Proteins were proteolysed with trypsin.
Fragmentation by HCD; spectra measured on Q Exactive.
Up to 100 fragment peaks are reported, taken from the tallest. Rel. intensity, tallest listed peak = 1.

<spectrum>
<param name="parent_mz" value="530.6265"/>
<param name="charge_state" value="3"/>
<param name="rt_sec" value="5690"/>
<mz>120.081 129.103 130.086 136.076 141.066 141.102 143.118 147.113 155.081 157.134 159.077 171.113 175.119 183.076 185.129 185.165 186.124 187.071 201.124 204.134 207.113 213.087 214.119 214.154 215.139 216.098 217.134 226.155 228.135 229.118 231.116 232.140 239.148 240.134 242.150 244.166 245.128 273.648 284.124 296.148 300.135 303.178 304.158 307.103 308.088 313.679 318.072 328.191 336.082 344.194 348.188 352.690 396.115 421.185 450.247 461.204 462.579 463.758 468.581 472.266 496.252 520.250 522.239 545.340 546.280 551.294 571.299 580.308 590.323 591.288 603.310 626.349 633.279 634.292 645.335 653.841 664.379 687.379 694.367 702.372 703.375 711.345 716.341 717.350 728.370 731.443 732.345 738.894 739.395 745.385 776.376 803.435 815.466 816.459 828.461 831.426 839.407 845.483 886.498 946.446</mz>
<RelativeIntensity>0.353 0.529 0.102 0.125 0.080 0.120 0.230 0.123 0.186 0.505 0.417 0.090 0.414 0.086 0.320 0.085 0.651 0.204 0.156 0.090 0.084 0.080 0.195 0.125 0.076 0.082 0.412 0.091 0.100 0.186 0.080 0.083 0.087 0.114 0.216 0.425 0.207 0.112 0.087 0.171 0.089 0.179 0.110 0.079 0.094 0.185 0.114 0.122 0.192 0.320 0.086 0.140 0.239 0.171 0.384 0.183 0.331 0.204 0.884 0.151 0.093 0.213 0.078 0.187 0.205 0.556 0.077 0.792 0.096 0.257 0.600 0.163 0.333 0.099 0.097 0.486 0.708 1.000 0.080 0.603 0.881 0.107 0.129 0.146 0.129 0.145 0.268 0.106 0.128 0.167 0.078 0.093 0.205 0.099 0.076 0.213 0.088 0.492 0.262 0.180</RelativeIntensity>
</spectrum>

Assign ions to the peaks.
147.113: y1
204.134: y2
348.188: y4
273.648: y6++
603.310: y7
702.372: y8
815.466: y9
886.498: y10
703.375: y15++
738.894: y16++
185.129: b2
352.690: b7++
129.103: y1-H2O
130.086: y1-NH3
186.124: y2-H2O
694.367: y15-H2O++
157.134: a2
284.124: internal PGE
421.185: internal PGEH
520.250: internal PGEHV
591.288: internal PGEHVA
739.395: y16++ 13C

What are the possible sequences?
IAPGEHVALVGPTGSGK
Posterior probability: 0.99